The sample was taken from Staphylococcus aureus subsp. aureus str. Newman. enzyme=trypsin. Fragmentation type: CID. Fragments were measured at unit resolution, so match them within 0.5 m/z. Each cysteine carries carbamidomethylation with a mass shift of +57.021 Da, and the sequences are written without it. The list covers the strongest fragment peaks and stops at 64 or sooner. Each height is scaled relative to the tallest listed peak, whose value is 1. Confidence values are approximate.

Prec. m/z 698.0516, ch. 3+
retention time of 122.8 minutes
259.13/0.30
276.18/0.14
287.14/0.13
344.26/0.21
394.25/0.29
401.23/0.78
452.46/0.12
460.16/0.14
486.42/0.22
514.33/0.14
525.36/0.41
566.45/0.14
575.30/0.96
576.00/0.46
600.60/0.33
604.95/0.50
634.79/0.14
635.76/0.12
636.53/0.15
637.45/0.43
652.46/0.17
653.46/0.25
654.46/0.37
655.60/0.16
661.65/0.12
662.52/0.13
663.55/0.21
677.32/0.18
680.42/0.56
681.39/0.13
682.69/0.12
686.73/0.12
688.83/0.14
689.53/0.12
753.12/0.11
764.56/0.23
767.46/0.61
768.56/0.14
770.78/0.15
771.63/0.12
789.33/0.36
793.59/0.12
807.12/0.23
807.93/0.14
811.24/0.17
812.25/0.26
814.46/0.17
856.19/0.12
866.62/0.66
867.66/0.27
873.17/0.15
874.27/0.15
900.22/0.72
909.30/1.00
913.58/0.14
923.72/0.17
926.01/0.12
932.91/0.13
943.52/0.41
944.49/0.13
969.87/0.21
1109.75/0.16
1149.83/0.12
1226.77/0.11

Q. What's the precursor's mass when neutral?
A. Subtract 1.00728 from the m/z and multiply the result by 3: 2091.133 Da.

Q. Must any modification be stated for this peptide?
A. Yes: a heavy SILAC label on K19.

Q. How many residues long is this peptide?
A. The peptide is 19 residues long.

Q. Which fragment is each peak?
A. b2-NH3 259.13, b2 276.18, y4 452.46, y11 2+ 575.30, b5 600.60, b11-H2O 2+ 604.95, y6 652.46, b12-H2O 2+ 654.46, b12 2+ 663.55, y7 767.46, y7 iso1 768.56, y15 2+ 811.24, b7 814.46, y8 866.62, y8 iso1 867.66, y17 2+ 909.30, b8 943.52, b8 iso1 944.49, b18 2+ 969.87, y11 1149.83, b11 1226.77

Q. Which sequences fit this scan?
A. FQPVQVDEPSVVDTVAILK[Label:13C(6)15N(2)] (prob. 99%)

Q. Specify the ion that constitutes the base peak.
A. m/z 909.30 represents y17 2+, namely the last 17 residues (PVQVDEPSVVDTVAILK), charge 2+.

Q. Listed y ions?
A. y4, y6, y7, y8, y11, y15 and y17.